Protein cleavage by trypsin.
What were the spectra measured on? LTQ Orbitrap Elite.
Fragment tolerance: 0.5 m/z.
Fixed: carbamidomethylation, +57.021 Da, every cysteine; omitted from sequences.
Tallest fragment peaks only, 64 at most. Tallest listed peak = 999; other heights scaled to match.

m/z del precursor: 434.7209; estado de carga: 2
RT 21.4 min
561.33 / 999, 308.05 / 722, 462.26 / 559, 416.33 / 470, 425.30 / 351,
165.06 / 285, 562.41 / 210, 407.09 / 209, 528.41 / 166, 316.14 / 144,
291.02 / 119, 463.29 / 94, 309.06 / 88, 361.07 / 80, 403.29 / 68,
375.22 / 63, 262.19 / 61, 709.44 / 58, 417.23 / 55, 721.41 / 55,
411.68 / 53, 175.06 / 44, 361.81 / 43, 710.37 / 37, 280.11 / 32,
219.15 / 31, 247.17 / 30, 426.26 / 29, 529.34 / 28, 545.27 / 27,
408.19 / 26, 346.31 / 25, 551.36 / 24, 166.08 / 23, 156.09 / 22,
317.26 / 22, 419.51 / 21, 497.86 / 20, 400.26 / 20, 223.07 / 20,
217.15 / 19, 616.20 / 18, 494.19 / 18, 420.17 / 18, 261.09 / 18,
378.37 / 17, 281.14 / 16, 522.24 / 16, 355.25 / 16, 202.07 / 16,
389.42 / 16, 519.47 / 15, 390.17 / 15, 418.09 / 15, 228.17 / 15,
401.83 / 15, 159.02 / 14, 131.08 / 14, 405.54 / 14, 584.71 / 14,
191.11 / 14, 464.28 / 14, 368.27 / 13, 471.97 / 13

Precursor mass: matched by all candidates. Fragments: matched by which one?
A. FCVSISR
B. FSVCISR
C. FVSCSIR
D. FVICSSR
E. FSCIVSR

Answer: A

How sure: almost certain
Fragment matches: y5 (561.33), b2 (308.05), y4 (462.26), precursor-H2O++ (425.30), y5 isotope (562.41), b3 (407.09), b2-NH3 (291.02), y4 isotope (463.29), y3 (375.22), y2 (262.19), y6 (721.41), y1 (175.06), a2 (280.11), b3 isotope (408.19)